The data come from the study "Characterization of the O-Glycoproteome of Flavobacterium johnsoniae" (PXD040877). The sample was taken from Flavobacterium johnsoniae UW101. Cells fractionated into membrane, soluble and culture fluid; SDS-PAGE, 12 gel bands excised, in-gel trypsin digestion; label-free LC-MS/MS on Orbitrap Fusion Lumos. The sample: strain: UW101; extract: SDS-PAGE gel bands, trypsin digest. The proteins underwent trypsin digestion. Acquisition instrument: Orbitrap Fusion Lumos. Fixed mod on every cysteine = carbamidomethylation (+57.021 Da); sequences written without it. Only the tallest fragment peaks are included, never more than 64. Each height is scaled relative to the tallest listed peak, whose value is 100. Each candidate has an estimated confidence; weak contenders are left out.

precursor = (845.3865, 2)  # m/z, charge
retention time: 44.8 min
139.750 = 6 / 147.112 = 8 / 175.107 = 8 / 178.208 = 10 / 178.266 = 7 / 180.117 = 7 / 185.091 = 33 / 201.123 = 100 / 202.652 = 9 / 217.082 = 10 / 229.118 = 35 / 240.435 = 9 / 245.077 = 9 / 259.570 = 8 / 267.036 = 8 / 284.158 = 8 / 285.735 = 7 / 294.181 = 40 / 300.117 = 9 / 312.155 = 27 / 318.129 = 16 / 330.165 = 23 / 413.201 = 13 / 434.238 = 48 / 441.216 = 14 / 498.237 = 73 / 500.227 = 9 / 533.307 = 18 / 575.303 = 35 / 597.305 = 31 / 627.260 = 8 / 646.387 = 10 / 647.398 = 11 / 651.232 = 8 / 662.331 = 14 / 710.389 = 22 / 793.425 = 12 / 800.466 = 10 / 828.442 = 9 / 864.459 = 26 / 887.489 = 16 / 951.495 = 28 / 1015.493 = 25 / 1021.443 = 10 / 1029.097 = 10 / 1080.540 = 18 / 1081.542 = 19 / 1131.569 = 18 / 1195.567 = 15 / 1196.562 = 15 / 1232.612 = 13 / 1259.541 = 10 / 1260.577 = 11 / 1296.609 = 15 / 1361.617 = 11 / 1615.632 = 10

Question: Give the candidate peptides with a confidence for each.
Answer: DLTTDESAM[Oxidation]LVGM[Oxidation]FK
Probability: 99%

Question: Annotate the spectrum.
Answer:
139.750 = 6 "none" / 147.112 = 8 "y1" / 175.107 = 8 "none" / 178.208 = 10 "none" / 178.266 = 7 "none" / 180.117 = 7 "none" / 185.091 = 33 "none" / 201.123 = 100 "a2" / 202.652 = 9 "none" / 217.082 = 10 "internal-TD" / 229.118 = 35 "b2" / 240.435 = 9 "none" / 245.077 = 9 "internal-DE" / 259.570 = 8 "none" / 267.036 = 8 "none" / 284.158 = 8 "none" / 285.735 = 7 "none" / 294.181 = 40 "y2" / 300.117 = 9 "internal-TTD-H2O" / 312.155 = 27 "b3-H2O" / 318.129 = 16 "internal-TTD" / 330.165 = 23 "b3" / 413.201 = 13 "b4-H2O" / 434.238 = 48 "y4-CH4SO" / 441.216 = 14 "y3" / 498.237 = 73 "y4" / 500.227 = 9 "none" / 533.307 = 18 "y5-CH4SO" / 575.303 = 35 "none" / 597.305 = 31 "y5" / 627.260 = 8 "none" / 646.387 = 10 "y6-CH4SO" / 647.398 = 11 "none" / 651.232 = 8 "none" / 662.331 = 14 "none" / 710.389 = 22 "y6" / 793.425 = 12 "y7-CH4SO" / 800.466 = 10 "none" / 828.442 = 9 "none" / 864.459 = 26 "y8-CH4SO" / 887.489 = 16 "none" / 951.495 = 28 "y9-CH4SO" / 1015.493 = 25 "y9" / 1021.443 = 10 "none" / 1029.097 = 10 "none" / 1080.540 = 18 "y10-CH4SO" / 1081.542 = 19 "y10-CH4SO isotope" / 1131.569 = 18 "none" / 1195.567 = 15 "y11-CH4SO" / 1196.562 = 15 "y11-CH4SO isotope" / 1232.612 = 13 "none" / 1259.541 = 10 "none" / 1260.577 = 11 "none" / 1296.609 = 15 "y12-CH4SO" / 1361.617 = 11 "none" / 1615.632 = 10 "none"

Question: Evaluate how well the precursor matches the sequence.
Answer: A theoretical m/z of 845.3891 puts the error at -3.1 ppm.

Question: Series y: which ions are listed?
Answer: y1, y2, y3, y4, y5, y6 and y9.

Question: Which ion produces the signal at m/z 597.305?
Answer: m/z 597.305 is labelled y5, which refers to the last 5 residues (VGMFK), charge 1+.

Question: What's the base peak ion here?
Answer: Peak at m/z 201.123, assigned a2: the first 2 residues (DL), charge 1+, minus CO.